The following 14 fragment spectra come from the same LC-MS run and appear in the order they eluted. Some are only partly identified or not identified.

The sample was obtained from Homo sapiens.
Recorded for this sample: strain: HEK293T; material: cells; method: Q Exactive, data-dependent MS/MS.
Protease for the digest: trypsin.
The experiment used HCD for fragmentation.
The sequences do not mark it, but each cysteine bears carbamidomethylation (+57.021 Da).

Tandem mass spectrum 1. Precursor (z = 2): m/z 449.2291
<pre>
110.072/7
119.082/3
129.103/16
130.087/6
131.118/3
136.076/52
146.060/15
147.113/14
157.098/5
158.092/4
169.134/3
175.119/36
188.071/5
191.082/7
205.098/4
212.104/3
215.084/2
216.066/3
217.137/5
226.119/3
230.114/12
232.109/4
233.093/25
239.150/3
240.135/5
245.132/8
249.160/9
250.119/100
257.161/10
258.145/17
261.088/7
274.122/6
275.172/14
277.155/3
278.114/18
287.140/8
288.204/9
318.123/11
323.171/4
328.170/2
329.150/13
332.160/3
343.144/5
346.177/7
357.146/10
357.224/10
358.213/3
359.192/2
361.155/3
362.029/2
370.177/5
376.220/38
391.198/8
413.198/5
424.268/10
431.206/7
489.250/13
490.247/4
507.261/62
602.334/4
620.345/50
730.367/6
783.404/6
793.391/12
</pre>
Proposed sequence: NYIMTQK
Estimated confidence: 0.99
Error: +1.2 ppm; Cleavages seen: 6 of 6; Order not shown by the fragments: none
Peak assignments:
129.103 → y1-H2O
130.087 → y1-NH3
136.076 → Y immonium
147.113 → y1
212.104 → internal TQ-H2O
217.137 → internal IM-CO
230.114 → internal TQ
245.132 → internal IM
249.160 → internal YI-CO
250.119 → a2
257.161 → y2-H2O
258.145 → y2-NH3
261.088 → b2-NH3
275.172 → y2
277.155 → internal YI
278.114 → b2
328.170 → internal IMT-H2O
343.144 → internal MTQ-H2O
346.177 → internal IMT
358.213 → y3-H2O
359.192 → y3-NH3
361.155 → internal MTQ
376.220 → y3
391.198 → b3
489.250 → y4-H2O
507.261 → y4
602.334 → y5-H2O
620.345 → y5
783.404 → y6

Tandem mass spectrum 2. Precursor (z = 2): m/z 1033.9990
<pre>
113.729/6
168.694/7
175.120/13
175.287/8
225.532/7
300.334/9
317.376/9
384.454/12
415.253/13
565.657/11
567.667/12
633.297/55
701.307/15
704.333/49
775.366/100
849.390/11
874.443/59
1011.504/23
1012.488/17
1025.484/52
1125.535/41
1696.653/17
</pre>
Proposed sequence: LSGGPSSDLQNHVAAGSGQER
Estimated confidence: 0.90
Error: +2.8 ppm; Cleavages seen: 8 of 20; Order not shown by the fragments: L1-D8, L9-Q10, G16-E20
Peak assignments:
175.120 → y1
633.297 → y6
701.307 → b8
704.333 → y7
775.366 → y8
874.443 → y9
1011.504 → y10
1025.484 → precursor-NH3++
1125.535 → y11

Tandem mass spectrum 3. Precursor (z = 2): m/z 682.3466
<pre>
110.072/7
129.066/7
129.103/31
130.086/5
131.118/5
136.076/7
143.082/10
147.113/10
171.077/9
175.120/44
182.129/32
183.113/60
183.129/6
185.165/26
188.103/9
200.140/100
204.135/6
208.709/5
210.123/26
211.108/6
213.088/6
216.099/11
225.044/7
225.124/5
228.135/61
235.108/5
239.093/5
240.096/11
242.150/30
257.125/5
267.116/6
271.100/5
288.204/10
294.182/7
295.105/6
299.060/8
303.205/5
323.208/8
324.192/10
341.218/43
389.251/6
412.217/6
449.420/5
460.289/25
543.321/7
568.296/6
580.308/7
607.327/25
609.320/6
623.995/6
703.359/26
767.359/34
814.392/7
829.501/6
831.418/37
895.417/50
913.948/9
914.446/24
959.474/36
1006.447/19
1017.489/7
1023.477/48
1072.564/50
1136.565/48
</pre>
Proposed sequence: QVLQQCM(+15.99)ATLR
Estimated confidence: 0.99
Error: +2.8 ppm; Cleavages seen: 9 of 10; Order not shown by the fragments: Q1-V2
Peak assignments:
175.120 → y1
200.140 → a2
210.123 → b2-H2O
211.108 → b2-NH3
228.135 → b2
242.150 → internal LQ
257.125 → internal QQ
288.204 → y2
323.208 → b3-H2O
324.192 → b3-NH3
341.218 → b3
389.251 → y3
460.289 → y4
580.308 → b5-NH3
607.327 → y5
609.320 → y10-H2O++
703.359 → y6-CH4SO
767.359 → y6
831.418 → y7-CH4SO
895.417 → y7
959.474 → y8-CH4SO
1006.447 → y8-NH3
1023.477 → y8
1072.564 → y9-CH4SO
1136.565 → y9

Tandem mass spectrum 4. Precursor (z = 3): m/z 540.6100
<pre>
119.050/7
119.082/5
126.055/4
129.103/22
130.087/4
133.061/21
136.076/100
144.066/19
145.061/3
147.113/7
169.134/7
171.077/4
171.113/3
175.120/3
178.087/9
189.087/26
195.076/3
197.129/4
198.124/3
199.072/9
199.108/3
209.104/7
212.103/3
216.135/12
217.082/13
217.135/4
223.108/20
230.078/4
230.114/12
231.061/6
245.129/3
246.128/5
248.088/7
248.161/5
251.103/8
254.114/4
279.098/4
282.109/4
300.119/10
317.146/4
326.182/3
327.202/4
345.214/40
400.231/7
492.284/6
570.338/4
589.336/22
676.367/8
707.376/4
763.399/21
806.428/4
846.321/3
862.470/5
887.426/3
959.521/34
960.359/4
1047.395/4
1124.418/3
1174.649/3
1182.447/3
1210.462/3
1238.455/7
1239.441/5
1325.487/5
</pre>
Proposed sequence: DTTQSKPVSSPFPTK
Estimated confidence: 0.90
Error: -7.4 ppm; Cleavages seen: 11 of 14; Order not shown by the fragments: D1-T2, T3-Q4, S5-K6
Peak assignments:
129.103 → y1-H2O
130.087 → y1-NH3
147.113 → y1
189.087 → a2
199.072 → b2-H2O
217.082 → b2
248.161 → y2
300.119 → b3-H2O
317.146 → internal TQS
327.202 → y3-H2O
345.214 → y3
492.284 → y4
589.336 → y5
676.367 → y6
763.399 → y7
862.470 → y8
959.521 → y9
1174.649 → y11

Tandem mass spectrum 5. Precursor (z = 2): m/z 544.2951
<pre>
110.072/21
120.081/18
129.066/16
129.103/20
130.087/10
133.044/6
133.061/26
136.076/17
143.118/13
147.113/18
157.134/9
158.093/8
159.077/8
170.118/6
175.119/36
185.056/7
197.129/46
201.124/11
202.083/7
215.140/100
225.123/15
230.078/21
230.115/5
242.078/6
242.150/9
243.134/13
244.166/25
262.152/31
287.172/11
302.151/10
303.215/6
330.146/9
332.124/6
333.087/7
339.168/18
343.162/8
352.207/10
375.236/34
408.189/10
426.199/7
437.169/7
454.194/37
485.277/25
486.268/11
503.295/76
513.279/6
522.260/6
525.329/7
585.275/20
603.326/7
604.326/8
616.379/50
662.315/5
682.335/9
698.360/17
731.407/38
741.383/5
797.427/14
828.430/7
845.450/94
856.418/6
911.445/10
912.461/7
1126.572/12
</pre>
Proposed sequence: Q(+0.98)INDIQLSR
Estimated confidence: 0.80
Other candidates: QINDIQLSR at M+1 (prob. 0.05)
Peak assignments for the first candidate:
158.093 → y1-NH3
175.119 → y1
201.124 → internal LS
202.083 → internal ND-CO
215.140 → a2
225.123 → b2-H2O
230.078 → internal ND
242.150 → internal IQ
243.134 → b2
262.152 → y2
339.168 → b3-H2O
343.162 → internal IND
375.236 → y3
454.194 → b4-H2O
486.268 → y4-NH3
503.295 → y4
616.379 → y5
731.407 → y6
828.430 → y7-NH3
845.450 → y7

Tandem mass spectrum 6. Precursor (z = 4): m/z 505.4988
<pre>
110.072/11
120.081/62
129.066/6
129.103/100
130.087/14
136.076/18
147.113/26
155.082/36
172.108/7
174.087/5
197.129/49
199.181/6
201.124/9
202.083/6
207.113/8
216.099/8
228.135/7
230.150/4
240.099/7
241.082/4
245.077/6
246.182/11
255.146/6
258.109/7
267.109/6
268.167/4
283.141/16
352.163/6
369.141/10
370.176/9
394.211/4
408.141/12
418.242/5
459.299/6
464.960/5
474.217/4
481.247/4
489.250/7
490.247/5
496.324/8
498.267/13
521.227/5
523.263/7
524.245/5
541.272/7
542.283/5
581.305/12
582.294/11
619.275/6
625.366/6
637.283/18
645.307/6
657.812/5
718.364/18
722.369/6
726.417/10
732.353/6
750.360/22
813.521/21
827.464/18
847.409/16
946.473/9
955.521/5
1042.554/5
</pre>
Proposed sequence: (+43.01)-KPGQSFQEQVEHYRDK
Estimated confidence: 0.99
Error: +2.7 ppm; Cleavages seen: 8 of 15; Order not shown by the fragments: P2-S5, F6-Q9, R14-D15
Peak assignments:
110.072 → H immonium
120.081 → F immonium
129.103 → y1-H2O
130.087 → y1-NH3
136.076 → Y immonium
147.113 → y1
155.082 → b3-NH3++
172.108 → b1
283.141 → y6+++
370.176 → internal PGQS
418.242 → y3
523.263 → b5-H2O
524.245 → b5-NH3
541.272 → b5
581.305 → y4
657.812 → y10-NH3++
718.364 → y5
847.409 → y6
946.473 → y7
Likely also present: TKDEYLINSQTTEHIVK [z=4] - b2 230.150, y2 246.182, b4 474.217, y4 496.324, y5 625.366, b5 637.283, y6 726.417, y7 827.464, y8 955.521, y9 1042.554

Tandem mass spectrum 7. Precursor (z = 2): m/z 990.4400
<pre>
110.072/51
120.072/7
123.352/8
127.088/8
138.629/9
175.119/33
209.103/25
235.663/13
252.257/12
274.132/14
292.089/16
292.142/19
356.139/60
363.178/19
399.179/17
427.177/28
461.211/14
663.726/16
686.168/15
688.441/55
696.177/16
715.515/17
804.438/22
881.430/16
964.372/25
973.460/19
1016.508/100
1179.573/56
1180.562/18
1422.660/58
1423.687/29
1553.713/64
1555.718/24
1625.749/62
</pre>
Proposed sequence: M(+15.99)AHAMNEYPDSCAVLVR
Estimated confidence: 0.90
Error: -2.3 ppm; Cleavages seen: 7 of 16; Order not shown by the fragments: M1-H3, N6-E7, P9-D10, S11-V16
Peak assignments:
110.072 → H immonium
175.119 → y1
209.103 → internal AH
292.142 → b3-CH4SO
356.139 → b3
363.178 → b4-CH4SO
399.179 → a4
427.177 → b4
804.438 → y7
964.372 → b8
1016.508 → y9
1179.573 → y10
1422.660 → y12
1553.713 → y13

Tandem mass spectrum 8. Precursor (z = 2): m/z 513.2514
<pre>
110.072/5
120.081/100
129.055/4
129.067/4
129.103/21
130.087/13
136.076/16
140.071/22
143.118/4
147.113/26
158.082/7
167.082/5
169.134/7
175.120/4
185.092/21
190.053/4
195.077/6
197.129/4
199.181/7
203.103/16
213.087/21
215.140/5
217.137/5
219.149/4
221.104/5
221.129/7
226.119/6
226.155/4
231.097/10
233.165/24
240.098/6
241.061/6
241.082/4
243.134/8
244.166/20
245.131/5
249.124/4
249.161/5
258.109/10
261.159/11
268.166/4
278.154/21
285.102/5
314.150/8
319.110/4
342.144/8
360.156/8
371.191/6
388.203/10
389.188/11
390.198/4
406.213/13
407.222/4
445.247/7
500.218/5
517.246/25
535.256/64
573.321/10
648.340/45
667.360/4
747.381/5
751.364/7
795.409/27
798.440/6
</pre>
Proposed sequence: ETFIEQMK
Estimated confidence: 0.99
Error: -1.6 ppm; Cleavages seen: 6 of 7; Order not shown by the fragments: E1-T2
Peak assignments:
120.081 → F immonium
129.103 → y1-H2O
130.087 → y1-NH3
147.113 → y1
203.103 → a2
213.087 → b2-H2O
215.140 → internal IE-CO
221.129 → internal TF-CO
231.097 → b2
233.165 → internal FI-CO
240.098 → internal EQ-H2O
243.134 → internal IE
249.124 → internal TF
258.109 → internal EQ
261.159 → internal FI
278.154 → y2
360.156 → b3-H2O
371.191 → internal IEQ
388.203 → y3-H2O
389.188 → y3-NH3
406.213 → y3
517.246 → y4-H2O
535.256 → y4
648.340 → y5
795.409 → y6

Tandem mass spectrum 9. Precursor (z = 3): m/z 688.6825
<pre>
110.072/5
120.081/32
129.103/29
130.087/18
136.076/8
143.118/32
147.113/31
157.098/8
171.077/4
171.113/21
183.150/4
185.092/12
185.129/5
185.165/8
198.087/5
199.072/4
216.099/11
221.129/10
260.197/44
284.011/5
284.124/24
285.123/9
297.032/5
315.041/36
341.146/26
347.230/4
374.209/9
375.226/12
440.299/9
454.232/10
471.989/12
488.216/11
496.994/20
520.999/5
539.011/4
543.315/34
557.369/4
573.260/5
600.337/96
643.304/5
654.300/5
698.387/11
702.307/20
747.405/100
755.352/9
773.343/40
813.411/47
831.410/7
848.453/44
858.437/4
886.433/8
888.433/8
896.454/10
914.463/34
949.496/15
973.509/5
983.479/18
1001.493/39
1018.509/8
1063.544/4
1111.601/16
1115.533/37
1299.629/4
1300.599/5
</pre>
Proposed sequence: AVLREEDTSNTTFGPADLK
Estimated confidence: 0.99
Error: +4.1 ppm; Cleavages seen: 14 of 18; Order not shown by the fragments: A1-V2, L3-R4, P15-A16
Peak assignments:
120.081 → F immonium
129.103 → y1-H2O
130.087 → y1-NH3
143.118 → a2
147.113 → y1
171.113 → b2
198.087 → internal NT-H2O
216.099 → internal NT
260.197 → y2
284.124 → internal PAD
341.146 → internal GPAD
374.209 → y7++
375.226 → y3
440.299 → b4
543.315 → y5
600.337 → y6
698.387 → b6
747.405 → y7
813.411 → b7
848.453 → y8
896.454 → b8-H2O
914.463 → b8
949.496 → y9
983.479 → b9-H2O
1001.493 → b9
1063.544 → y10
1115.533 → b10
1299.629 → b12-H2O
1300.599 → b12-NH3

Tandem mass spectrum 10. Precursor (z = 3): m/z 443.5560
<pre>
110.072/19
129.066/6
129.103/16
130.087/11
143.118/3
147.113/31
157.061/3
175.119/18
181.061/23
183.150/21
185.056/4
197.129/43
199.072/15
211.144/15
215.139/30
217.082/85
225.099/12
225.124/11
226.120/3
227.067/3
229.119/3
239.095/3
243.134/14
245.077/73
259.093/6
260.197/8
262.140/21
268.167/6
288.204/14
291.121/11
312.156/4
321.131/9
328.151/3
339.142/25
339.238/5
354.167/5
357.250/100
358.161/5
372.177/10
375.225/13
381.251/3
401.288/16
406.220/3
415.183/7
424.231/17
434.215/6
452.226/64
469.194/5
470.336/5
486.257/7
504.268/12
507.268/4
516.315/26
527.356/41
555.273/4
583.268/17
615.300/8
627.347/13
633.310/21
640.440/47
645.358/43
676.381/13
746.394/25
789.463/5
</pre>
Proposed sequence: HSNLMLEELDK
Estimated confidence: 0.99
Error: +1.5 ppm; Cleavages seen: 9 of 10; Order not shown by the fragments: H1-S2
Peak assignments:
110.072 → H immonium
129.103 → y1-H2O
130.087 → y1-NH3
147.113 → y1
225.099 → b2
262.140 → y2
321.131 → b3-H2O
339.142 → b3
354.167 → internal LEE-H2O
358.161 → internal ELD
372.177 → internal LEE
375.225 → y3
424.231 → a4
434.215 → b4-H2O
452.226 → b4
486.257 → y4-H2O
504.268 → y4
555.273 → a5
583.268 → b5
615.300 → y5-H2O
633.310 → y5
746.394 → y6

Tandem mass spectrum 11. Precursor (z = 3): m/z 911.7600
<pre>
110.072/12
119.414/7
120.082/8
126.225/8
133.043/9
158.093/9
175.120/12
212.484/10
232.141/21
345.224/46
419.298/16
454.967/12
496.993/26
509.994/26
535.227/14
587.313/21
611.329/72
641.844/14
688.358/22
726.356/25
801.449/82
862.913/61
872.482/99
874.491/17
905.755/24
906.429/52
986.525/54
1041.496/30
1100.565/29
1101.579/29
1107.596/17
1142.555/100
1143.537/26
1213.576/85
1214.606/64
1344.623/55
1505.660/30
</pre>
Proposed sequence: SREITTLANNQ(+0.98)CMATESVDHELGR
Estimated confidence: 0.70
Other candidates: SREITTLANNQCMATESVDHELGR at M+1 (prob. 0.20); SREITTLANN(+0.98)QCMATESVDHELGR (prob. 0.05)
Peak assignments for the first candidate:
110.072 → H immonium
133.043 → C(cam) immonium
158.093 → y1-NH3
175.120 → y1
232.141 → y2
345.224 → y3
587.313 → b5
611.329 → y5
688.358 → b6
726.356 → y6
801.449 → b7
872.482 → b8
905.755 → precursor-H2O+++
986.525 → b9
1041.496 → y9
1100.565 → b10
1142.555 → y10
1213.576 → y11
1344.623 → y12

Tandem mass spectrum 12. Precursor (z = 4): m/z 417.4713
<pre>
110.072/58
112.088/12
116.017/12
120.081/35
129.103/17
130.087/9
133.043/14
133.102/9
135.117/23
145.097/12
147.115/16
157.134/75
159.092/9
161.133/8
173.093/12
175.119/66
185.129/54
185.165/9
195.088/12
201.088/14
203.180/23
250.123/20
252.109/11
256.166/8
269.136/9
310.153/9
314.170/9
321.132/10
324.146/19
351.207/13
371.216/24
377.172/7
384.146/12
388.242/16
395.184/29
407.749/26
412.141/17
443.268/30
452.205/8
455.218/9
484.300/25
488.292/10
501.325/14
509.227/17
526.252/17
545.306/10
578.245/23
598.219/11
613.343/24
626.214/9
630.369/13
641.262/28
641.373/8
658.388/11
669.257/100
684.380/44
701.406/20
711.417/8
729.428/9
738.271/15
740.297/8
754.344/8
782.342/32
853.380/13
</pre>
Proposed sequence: AWHGGCLALAELGRR
Estimated confidence: 0.99
Error: +2.3 ppm; Cleavages seen: 11 of 14; Order not shown by the fragments: A1-H3, G13-R14
Peak assignments:
110.072 → H immonium
112.088 → R-NH3 immonium
130.087 → y3+++
133.043 → C(cam) immonium
157.134 → internal LA-CO
159.092 → W immonium
173.093 → internal AE-CO
175.119 → y1
185.129 → internal LA
195.088 → internal HG
201.088 → internal AE
252.109 → internal HGG
256.166 → internal ALA
314.170 → internal LAE
324.146 → internal WH
351.207 → y6++
371.216 → y3-NH3
377.172 → b3-H2O
388.242 → y3
395.184 → b3
407.749 → y7++
412.141 → internal HGGC
443.268 → y8++
452.205 → b4
484.300 → y4-NH3
501.325 → y4
509.227 → b5
613.343 → y5-NH3
630.369 → y5
641.262 → a6
669.257 → b6
684.380 → y6-NH3
701.406 → y6
754.344 → a7
782.342 → b7
853.380 → b8

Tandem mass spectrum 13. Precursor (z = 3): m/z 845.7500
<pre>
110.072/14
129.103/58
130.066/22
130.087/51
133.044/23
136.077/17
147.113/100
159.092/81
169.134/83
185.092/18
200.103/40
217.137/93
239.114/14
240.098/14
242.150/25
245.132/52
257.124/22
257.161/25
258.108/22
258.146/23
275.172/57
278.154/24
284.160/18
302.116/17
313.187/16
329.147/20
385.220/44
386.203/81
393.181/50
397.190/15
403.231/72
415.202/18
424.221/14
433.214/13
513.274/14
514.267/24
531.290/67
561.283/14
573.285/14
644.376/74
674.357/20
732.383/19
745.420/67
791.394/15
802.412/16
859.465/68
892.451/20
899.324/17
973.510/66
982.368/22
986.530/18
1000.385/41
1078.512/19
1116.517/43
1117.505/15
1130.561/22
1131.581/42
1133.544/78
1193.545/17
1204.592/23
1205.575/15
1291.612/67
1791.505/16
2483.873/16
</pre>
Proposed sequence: IMSTLQGALAQESACNNTLQQQK at M+1
Estimated confidence: 0.85
Other candidates: other (prob. 0.15)
Cleavages seen: 15 of 22; Order not shown by the fragments: I1-M2, S3-T4, L5-Q6, G7-A8, L9-A10, Q11-E12, S13-A14
Peak assignments:
129.103 → y1-H2O
130.087 → y1-NH3
133.044 → C(cam) immonium
147.113 → y1
200.103 → internal AQ
217.137 → a2
240.098 → internal QE-H2O
242.150 → internal LQ
245.132 → b2
257.124 → internal QQ
257.161 → y2-H2O
258.108 → internal QE
258.146 → y2-NH3
275.172 → y2
313.187 → internal LAQ
329.147 → internal AQE
385.220 → y3-H2O
386.203 → y3-NH3
403.231 → y3
415.202 → b4-H2O
433.214 → b4
514.267 → y4-NH3
531.290 → y4
644.376 → y5
674.357 → b6
745.420 → y6
802.412 → b8
859.465 → y7
973.510 → y8
986.530 → b10
1116.517 → y9-NH3
1133.544 → y9
1291.612 → y11

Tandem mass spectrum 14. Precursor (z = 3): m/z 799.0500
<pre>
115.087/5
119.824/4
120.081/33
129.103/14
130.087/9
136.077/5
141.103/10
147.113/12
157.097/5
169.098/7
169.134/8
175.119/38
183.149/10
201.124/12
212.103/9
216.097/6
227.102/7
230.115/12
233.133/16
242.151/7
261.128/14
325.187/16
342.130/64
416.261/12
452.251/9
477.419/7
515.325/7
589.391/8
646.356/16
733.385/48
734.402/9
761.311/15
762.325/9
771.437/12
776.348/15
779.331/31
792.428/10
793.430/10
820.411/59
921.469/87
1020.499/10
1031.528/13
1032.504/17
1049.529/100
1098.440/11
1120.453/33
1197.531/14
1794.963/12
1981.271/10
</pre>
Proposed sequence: M(+15.99)LSETSNPEDLIQTSSTEQLR
Estimated confidence: 0.99
Error: +2.6 ppm; Cleavages seen: 10 of 20; Order not shown by the fragments: M1-L2, S3-N7, P8-D10, T17-E18, Q19-L20
Peak assignments:
175.119 → y1
201.124 → internal LS
212.103 → internal NP
227.102 → internal PE
230.115 → internal QT
233.133 → a2
242.151 → internal IQ
261.128 → b2
342.130 → internal PED
416.261 → y3
646.356 → y5
733.385 → y6
761.311 → b7-H2O
779.331 → b7
820.411 → y7
921.469 → y8
1031.528 → y9-H2O
1032.504 → y9-NH3
1049.529 → y9
1120.453 → b10